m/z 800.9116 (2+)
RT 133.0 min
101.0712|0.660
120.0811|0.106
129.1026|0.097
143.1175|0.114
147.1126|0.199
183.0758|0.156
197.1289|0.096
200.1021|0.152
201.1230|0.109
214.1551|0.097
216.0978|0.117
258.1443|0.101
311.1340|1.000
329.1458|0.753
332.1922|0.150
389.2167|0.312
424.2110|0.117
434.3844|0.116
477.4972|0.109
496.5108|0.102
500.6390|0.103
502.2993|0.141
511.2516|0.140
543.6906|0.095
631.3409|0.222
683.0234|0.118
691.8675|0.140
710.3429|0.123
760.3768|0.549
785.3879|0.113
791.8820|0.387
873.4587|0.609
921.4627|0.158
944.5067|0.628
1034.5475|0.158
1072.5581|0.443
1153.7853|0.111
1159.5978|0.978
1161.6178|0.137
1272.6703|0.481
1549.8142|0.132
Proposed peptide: EAQLSQALEELGGQK (0.99)
Precursor mass error: -1.1 ppm | Bonds covered: 11 of 14 | Source protein: Mitotic spindle assembly checkpoint protein MAD1 (MAD1L1, Q9Y6D9) | Residues: 453-467 | Organism: Homo sapiens | Measured neutral mass: 1599.809 Da
Marked peaks: 311.1340 is b3-H2O, 1159.5978 is y11, 329.1458 is b3, 101.0712 is Imm-Q, 944.5067 is y9, 873.4587 is y8, 760.3768 is y7, 1272.6703 is y12, 1072.5581 is y10, 389.2167 is y4, 631.3409 is y6, 147.1126 is y1, 183.0758 is b2-H2O, 200.1021 is internal AQ, 332.1922 is y3, 502.2993 is y5, 691.8675 is y13-H2O^2+, 511.2516 is b5-H2O, 710.3429 is b7-H2O, 424.2110 is b4-H2O, 216.0978 is internal SQ, 201.1230 is internal LS, 258.1443 is y2-NH3, 129.1026 is y1-H2O

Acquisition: This sample is of Homo sapiens origin. Conditions of this sample: method: Q Exactive, LC-MS/MS. Fragmentation was carried out by HCD.